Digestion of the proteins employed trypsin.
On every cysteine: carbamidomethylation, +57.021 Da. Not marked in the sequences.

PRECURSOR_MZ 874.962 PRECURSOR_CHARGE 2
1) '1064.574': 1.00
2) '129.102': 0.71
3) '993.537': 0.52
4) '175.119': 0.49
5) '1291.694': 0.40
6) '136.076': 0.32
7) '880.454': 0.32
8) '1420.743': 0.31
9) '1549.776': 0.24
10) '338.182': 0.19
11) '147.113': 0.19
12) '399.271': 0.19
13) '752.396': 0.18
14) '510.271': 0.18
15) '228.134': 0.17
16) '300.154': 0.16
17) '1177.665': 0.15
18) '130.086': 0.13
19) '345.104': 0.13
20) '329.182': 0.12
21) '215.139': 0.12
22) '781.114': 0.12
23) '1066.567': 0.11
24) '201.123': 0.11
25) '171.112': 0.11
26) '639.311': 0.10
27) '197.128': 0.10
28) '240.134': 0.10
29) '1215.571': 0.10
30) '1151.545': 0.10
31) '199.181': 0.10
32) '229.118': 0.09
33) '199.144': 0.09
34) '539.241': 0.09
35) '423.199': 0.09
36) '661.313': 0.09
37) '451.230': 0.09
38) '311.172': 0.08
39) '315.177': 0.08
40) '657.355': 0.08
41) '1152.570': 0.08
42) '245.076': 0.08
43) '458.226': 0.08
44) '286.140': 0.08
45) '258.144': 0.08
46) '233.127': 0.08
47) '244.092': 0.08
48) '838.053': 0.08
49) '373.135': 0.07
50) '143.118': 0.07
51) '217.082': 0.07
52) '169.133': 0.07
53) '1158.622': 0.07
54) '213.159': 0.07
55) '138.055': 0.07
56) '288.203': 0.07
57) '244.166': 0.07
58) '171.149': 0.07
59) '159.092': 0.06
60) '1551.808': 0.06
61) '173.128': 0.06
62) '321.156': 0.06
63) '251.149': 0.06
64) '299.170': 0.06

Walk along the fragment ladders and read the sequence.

The precursor m/z of 874.962 at charge 2+ translates to a neutral mass of 1747.909 Da.

Reading the y ions from the C-terminus, with water plus a proton (19.018) as the start:
y1 175.119: +156.101 = R
y2 338.182: +163.063 = Y
y4 510.271: +172.089 = a gap, perhaps A + T
y5 639.311: +129.040 = E
y6 752.396: +113.085 = L/I
y7 880.454: +128.058 = Q
y8 993.537: +113.083 = L/I
y9 1064.574: +71.037 = A
y10 1177.665: +113.091 = L/I
y11 1291.694: +114.029 = N
y12 1420.743: +129.049 = E
y13 1549.776: +129.033 = E
From the final y ion to the whole peptide (MH+): 199.14 = a gap, perhaps A + K

For the b series, read from the N-terminus and start from a proton (1.007):
b? 329.182: +328.175 = unidentified residues
b? 458.226: +129.044 = E

Combined: <199.14>EENLALQLE<172.089>YR. These steps give only the mass of each gap. Read L as L or I.

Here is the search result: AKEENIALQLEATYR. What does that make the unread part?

AK accounts for the 199.14 gap (calc. 199.132).
AT accounts for the 172.089 gap (calc. 172.085).
The peptide's calculated mass is 1747.910 Da.

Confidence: high
Peak labels: 175.12 [y1 +R], 338.18 [y2 +Y], 510.27 [y4 +AT], 639.31 [y5 +E], 752.40 [y6 +L], 880.45 [y7 +Q], 993.54 [y8 +L], 1064.57 [y9 +A], 1177.67 [y10 +I], 1291.69 [y11 +N], 1420.74 [y12 +E], 1549.78 [y13 +E], 329.18 [b3 +AKE], 458.23 [b4 +E], 321.16 [y2-17], 311.17 [b3-18], 228.13 [int(NI)], 240.13 [int(KE-18)], 244.09 [int(EN)], 258.14 [int(KE)], 299.17 [int(NIA)], 373.14 [int(EEN)], 136.08 [immonium Y]